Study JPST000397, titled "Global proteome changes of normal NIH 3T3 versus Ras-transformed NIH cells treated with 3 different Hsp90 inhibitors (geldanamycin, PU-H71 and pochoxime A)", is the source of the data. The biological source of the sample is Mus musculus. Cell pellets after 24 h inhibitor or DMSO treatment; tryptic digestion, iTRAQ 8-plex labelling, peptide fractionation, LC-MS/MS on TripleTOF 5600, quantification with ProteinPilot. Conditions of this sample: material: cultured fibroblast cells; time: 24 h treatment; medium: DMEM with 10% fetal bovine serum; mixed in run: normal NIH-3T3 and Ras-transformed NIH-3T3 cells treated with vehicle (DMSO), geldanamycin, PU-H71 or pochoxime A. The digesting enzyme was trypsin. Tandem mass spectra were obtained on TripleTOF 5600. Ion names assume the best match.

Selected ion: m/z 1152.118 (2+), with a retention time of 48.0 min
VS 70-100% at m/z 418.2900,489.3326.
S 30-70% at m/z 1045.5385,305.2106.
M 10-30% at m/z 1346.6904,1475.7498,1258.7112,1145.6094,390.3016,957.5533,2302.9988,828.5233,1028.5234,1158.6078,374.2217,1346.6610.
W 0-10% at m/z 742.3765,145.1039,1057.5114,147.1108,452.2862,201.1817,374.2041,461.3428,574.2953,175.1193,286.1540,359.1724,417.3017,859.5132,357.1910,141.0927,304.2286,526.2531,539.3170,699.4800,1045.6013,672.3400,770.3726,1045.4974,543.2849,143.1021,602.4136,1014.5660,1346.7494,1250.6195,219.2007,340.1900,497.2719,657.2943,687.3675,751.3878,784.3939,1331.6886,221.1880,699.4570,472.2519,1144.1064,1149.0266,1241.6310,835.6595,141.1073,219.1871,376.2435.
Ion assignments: y1 +R (175.1193), y3 +AQ (374.2217), y5 +AE (574.2953), y6 +L (687.3675), y9 +PFN (1045.5385), y10 +L (1158.6078), y12 +GM (1346.6904), y13 +E (1475.7498), b1 +(itraq8)-I (418.2900), b2 +A (489.3326), b4 +PL (699.4800), b5 +E (828.5233), b6 +E (957.5533), b7 +G (1014.5660), b8 +M (1145.6094), b9 +L (1258.7112), y2-17 (286.1540), y3-17 (357.1910), y7-17 (784.3939), y9-17 (1028.5234), a1 (390.3016), a2 (461.3428), internal-PFN (359.1724), internal-LPFN (472.2519), internal-PLEEG (526.2531), internal-PLEEGM (657.2943), tag ion (305.2106)
Possible identities:
  (itraq8)-IAPLEEGMLPFNLAEAQR (very high)
Modifications: an iTRAQ 8-plex tag on the N-terminus | Elemental formula: C96[13C]7H167N26[15N]O30S | Calculated mass: 2302.2298 Da | Intensity explained: 68% | Bond coverage: 12 of 17 | Organism: Mus musculus | Neutral mass: 2302.221 Da | Order not fixed by the main ion series: P3-L4, P10-N12, A14-E15, A16-Q17